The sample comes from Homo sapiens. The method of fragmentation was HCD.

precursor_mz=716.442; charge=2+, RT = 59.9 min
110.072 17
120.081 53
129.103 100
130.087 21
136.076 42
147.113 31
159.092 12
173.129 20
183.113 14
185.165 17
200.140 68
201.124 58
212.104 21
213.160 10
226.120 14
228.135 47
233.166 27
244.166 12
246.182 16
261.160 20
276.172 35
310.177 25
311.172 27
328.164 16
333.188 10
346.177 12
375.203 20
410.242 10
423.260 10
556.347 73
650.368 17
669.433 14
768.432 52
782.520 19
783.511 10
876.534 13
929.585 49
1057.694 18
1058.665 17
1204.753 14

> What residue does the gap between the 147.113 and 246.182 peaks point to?
The residue mass of valine (V) is 99.068, which matches the gap of 99.069.

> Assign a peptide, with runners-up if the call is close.
* NIFKFIIPNVVK: very high, 99%

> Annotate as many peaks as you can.
147.113 y1; 246.182 y2; 556.347 y5; 669.433 y6; 782.520 y7; 929.585 y8; 1204.753 y10; 228.135 b2; 375.203 b3; 650.368 b5; 876.534 b7; 129.103 y1-18; 130.087 y1-17; 200.140 a2; 212.104 int(PN); 233.166 int(IF-28); 261.160 int(IF); 276.172 int(FK); 311.172 int(PNV); 410.242 int(PNVV); 120.081 immonium F